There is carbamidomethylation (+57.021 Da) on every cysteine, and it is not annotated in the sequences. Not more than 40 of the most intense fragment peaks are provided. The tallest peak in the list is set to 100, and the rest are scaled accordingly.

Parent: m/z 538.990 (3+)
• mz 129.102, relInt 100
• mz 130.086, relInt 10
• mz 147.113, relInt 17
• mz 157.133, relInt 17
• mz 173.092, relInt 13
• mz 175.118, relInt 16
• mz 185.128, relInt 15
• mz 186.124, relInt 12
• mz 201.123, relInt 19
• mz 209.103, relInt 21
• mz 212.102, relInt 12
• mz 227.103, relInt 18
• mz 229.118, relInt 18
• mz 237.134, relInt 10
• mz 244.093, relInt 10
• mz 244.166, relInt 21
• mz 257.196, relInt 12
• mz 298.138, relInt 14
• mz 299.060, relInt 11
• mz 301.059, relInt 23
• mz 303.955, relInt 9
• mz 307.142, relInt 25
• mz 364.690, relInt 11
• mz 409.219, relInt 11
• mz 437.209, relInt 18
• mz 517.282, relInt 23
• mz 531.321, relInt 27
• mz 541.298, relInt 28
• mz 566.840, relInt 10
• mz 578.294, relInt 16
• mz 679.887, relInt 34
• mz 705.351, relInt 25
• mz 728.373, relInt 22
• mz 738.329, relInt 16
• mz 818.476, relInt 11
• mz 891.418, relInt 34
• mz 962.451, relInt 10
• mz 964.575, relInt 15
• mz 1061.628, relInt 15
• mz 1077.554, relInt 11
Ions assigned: y(1) +K at 147.113, y(2) +P at 244.166, y(5) +PEA at 541.298, y(9) at 964.575, y(10) +P at 1061.628, y(10)^2+ at 531.321, y(11)^2+ +A at 566.840, y(13)^2+ +PE at 679.887, b(2) +KK at 257.196, b(2)^2+ at 129.102, y(1)-NH3 at 130.086, int. PEA at 298.138
Best candidate: KKPEAPPVKVPEAPK, 99%
Mods: none
Monoisotopic mass: 1613.9505 Da
Species: Mus musculus
Neutral mass: 1613.948 Da
Residues whose order the peaks leave open: P3-E4, P7-V10, P11-A13

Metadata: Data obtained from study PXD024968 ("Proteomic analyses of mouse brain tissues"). The sample comes from Mus musculus. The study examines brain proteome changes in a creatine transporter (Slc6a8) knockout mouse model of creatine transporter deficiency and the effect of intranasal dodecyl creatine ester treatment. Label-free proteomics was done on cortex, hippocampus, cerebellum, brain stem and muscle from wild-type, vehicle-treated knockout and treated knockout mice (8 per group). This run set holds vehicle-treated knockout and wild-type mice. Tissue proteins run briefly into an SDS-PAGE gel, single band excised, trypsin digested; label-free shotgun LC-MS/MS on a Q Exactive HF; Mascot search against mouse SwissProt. Protease used: trypsin. The mass spectrometer used was Q Exactive HF, with HCD as the fragmentation method.